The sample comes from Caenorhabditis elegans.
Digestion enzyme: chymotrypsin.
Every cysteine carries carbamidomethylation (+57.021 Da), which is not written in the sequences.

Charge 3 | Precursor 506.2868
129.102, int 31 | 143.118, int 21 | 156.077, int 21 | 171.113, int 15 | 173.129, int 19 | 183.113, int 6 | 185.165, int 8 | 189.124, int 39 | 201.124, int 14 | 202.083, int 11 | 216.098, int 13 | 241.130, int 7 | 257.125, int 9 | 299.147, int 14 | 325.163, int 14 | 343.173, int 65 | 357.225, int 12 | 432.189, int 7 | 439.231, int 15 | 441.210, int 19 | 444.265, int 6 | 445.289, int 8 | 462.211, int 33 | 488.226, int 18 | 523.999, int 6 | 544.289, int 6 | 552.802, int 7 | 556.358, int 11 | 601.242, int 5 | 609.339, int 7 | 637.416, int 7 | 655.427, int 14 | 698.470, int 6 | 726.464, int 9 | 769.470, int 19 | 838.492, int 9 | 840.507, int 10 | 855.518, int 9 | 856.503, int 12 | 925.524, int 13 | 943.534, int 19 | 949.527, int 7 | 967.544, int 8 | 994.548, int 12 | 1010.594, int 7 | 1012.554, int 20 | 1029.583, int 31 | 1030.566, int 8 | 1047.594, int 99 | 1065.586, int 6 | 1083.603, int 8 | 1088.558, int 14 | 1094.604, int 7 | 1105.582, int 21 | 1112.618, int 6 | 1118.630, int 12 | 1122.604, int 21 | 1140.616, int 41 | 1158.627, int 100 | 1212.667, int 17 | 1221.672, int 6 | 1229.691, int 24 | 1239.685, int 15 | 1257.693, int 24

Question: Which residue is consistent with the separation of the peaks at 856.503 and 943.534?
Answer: The distance between the peaks is 87.031, which fits the residue mass of serine (S), 87.032.

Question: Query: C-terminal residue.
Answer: Alanine, A.

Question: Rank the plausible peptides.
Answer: TVRAKVNSSSQVAVA (high, 99%)

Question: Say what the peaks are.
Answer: 171.113 (y2-H2O), 173.129 (a2), 183.113 (b2-H2O), 189.124 (y2), 201.124 (b2), 357.225 (b3), 556.358 (b5), 637.416 (b6-H2O), 655.427 (b6), 769.470 (b7), 838.492 (b8-H2O), 856.503 (b8), 925.524 (b9-H2O), 943.534 (b9), 1012.554 (b10-H2O), 1030.566 (b10), 1140.616 (b11-H2O), 1158.627 (b11), 1229.691 (a12), 1239.685 (b12-H2O), 1257.693 (b12)

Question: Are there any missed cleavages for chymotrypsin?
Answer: None.

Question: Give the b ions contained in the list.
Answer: b2, b3, b5, b6, b7, b8, b9, b10, b11 and b12.

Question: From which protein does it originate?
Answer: Probable voltage-dependent anion-selective channel (vdac-1, Q21752), residues 232 to 246.

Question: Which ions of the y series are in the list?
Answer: y2.